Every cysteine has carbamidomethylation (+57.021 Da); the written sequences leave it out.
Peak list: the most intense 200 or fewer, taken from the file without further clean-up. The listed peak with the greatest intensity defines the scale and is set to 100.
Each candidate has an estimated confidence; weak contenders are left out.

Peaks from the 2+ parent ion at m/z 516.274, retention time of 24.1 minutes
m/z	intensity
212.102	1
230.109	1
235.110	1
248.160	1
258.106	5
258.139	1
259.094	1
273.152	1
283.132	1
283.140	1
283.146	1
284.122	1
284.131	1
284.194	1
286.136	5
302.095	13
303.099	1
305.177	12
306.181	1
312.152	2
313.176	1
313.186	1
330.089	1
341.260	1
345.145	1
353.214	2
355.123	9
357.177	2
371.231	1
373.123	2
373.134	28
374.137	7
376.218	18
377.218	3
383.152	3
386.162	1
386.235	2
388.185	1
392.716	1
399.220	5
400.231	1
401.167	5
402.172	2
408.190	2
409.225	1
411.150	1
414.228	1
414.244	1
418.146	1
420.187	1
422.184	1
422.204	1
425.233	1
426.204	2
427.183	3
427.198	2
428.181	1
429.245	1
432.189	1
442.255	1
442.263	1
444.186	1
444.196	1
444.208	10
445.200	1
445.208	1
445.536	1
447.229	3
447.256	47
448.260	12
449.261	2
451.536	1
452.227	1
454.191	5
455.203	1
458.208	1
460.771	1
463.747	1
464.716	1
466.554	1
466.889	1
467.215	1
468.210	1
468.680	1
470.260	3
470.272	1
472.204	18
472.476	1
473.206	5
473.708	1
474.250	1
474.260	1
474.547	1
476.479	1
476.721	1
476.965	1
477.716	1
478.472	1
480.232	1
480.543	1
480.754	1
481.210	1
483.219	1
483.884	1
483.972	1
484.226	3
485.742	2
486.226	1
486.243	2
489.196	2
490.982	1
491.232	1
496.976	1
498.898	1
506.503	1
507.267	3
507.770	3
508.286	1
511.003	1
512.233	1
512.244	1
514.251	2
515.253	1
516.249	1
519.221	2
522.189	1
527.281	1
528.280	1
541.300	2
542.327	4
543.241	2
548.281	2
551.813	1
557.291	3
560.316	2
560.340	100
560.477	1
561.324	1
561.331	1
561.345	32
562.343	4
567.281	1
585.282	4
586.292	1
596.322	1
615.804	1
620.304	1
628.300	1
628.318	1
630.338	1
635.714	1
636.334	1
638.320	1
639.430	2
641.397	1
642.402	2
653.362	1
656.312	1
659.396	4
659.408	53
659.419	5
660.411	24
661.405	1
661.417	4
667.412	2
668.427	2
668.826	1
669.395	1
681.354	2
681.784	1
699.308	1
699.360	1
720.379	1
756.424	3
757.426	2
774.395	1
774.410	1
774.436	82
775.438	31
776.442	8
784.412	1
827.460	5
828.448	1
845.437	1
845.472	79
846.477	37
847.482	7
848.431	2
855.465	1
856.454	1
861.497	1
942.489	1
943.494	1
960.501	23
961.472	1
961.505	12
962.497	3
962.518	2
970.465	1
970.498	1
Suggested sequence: ADADVIAAGTK (99%)
Modified residues: none
Formula: C43H74N12O17
Calculated monoisotopic mass: 1030.5295 Da
Explained intensity: 73%
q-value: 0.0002
From protein: Glyoxylate reductase (NEF87_002044, A0ABY6HQJ2)
Species: Candidatus Lokiarchaeum
Interpreted peaks:
y_2 248.160
b_3 258.106
int VIA 284.194
int IAAG 313.186
b_4-H2O 355.123
b_4 373.134
b_4 isotope 374.137
y_4 376.218
y_4 isotope 377.218
int ADVI 399.220
int DADV 401.167
int DADV isotope 402.172
y_5-H2O 429.245
a_5 444.208
a_5 isotope 445.208
y_5 447.256
y_5 isotope 448.260
y_5 2nd isotope 449.261
b_5-H2O 454.191
b_5 472.204
b_5 isotope 473.206
y_10++ 480.754
p-H2O++ 507.267
p-H2O++ isotope 507.770
y_6-H2O 542.327
a_6 557.291
y_6 560.340
b_6-H2O 567.281
b_6 585.282
b_7-H2O 638.320
y_7-H2O 641.397
y_7 659.408
y_7 isotope 660.411
y_7 2nd isotope 661.417
y_8-H2O 756.424
y_8-H2O isotope 757.426
y_8 774.436
y_8 isotope 775.438
y_8 2nd isotope 776.442
y_9-H2O 827.460
y_9-NH3 828.448
y_9 845.472
y_9 isotope 846.477
y_9 2nd isotope 847.482
y_10-H2O 942.489
y_10-H2O isotope 943.494
y_10 960.501
y_10 isotope 961.505

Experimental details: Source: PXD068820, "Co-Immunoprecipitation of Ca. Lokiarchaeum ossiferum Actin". Origin (species): Candidatus Lokiarchaeum ossiferum. Mild formaldehyde crosslinking, detergent lysis, anti-Lokiactin or IgG magnetic-bead IP; on-bead LysC/trypsin digestion, C18 StageTips; nanoLC (Aurora C18, 60 min gradient) on timsTOF HT in DDA-PASEF mode; FragPipe label-free quantification. Conditions of this sample: material: formaldehyde-crosslinked cell lysate; treatment: anti-Lokiactin antibody pull-down; extract: immunoprecipitation, on-bead digest. Protease used: trypsin. The peptides were measured on timsTOF HT.